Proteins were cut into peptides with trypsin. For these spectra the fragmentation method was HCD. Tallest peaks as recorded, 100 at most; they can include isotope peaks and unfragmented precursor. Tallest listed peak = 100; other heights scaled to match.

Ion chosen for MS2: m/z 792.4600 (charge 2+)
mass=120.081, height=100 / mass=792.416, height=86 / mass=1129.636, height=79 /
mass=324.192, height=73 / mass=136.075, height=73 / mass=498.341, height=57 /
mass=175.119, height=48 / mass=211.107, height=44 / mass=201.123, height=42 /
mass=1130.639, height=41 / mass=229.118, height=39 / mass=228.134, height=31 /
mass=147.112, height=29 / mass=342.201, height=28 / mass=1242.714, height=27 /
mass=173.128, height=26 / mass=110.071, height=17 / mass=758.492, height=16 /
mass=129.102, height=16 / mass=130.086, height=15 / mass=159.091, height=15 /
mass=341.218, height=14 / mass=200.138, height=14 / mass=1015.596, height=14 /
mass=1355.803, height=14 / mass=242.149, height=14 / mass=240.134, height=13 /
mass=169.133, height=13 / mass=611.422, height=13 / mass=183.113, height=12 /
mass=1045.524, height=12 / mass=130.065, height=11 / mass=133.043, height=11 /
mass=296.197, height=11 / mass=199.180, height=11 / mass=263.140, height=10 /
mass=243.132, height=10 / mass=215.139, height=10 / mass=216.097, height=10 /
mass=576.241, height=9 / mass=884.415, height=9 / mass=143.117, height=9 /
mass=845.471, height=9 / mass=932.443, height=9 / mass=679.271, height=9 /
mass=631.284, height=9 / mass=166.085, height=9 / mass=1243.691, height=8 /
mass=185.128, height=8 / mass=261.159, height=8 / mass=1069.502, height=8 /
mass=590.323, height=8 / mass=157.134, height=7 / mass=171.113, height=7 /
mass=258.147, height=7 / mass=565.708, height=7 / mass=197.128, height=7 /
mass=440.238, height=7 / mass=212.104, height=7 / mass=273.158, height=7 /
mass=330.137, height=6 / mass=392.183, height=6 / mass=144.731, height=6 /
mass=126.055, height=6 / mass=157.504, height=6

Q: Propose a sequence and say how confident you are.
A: (+42.01)-VSLLNEQFLPLIR (0.99)

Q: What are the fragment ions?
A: 120.08 is imm(F), 175.12 is y1, 200.14 is internal LN-CO, 201.12 is a2, 211.11 is b2-H2O, 228.13 is internal LN, 229.12 is b2, 261.16 is internal FL, 324.19 is b3-H2O, 341.22 is internal LLN, 342.20 is b3, 498.34 is y4, 611.42 is y5, 758.49 is y6, 1015.60 is y8, 1129.64 is y9, 1130.64 is y9 iso1, 1242.71 is y10, 1355.80 is y11